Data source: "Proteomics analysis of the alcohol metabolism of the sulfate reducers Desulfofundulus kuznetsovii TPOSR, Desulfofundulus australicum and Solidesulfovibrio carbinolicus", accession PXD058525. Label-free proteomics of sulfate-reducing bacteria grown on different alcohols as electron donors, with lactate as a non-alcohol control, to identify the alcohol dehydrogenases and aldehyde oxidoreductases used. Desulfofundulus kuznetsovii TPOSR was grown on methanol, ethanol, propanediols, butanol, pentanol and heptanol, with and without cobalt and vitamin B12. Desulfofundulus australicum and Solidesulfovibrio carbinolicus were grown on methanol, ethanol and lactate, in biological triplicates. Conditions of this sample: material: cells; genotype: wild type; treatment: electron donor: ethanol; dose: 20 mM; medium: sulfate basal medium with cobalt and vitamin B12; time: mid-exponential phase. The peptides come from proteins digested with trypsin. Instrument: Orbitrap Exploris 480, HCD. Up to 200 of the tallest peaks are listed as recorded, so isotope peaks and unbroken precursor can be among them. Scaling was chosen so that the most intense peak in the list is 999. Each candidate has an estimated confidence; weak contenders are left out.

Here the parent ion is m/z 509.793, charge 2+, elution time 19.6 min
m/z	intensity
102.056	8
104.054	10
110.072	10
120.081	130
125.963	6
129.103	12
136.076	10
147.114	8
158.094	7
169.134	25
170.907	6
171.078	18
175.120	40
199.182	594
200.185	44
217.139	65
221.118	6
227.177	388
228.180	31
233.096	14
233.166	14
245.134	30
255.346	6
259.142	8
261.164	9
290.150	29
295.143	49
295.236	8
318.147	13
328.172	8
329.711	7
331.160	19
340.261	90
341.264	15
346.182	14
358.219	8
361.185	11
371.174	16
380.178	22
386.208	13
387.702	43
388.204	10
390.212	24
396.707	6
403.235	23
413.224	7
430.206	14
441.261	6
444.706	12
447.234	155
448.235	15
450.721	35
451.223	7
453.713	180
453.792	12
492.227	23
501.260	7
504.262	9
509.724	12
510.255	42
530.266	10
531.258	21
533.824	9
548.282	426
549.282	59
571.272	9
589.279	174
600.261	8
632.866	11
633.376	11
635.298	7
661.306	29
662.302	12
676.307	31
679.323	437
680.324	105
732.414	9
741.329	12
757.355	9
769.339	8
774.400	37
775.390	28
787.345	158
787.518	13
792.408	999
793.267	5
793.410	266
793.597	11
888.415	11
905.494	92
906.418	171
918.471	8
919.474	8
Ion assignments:
104.054  M immonium
158.094  y1-NH3
175.120  y1
199.182  a2
200.185  a2 13C
217.139  int. LM-CO
227.177  b2
228.180  b2 13C
233.096  int. MT
245.134  int. LM
259.142  y2-NH3
328.172  int. LMT-H2O
331.160  y7-H2O++
340.261  b3
341.264  b3 13C
346.182  int. LMT
358.219  int. ILM
387.702  y8-H2O++
388.204  y8-H2O++ 13C
390.212  y4
396.707  y8++
430.206  y5-NH3
447.234  y5
448.235  y5 13C
530.266  y6-H2O
531.258  y6-NH3
548.282  y6
549.282  y6 13C
679.323  y7
680.324  y7 13C
774.400  y8-H2O
792.408  y8
793.410  y8 13C
905.494  y9
Best hit: IILMTGGGTR, near certain, 99%
Modifications: none
Chemical formula: C43H79N13O13S
Monoisotopic mass: 1017.5641 Da
Share of listed intensity explained: 72%
Source protein: Uridine kinase (C3Y92_01190, A0A4P6HHG7)
Location: 80-89
Observed mass: 1017.571 Da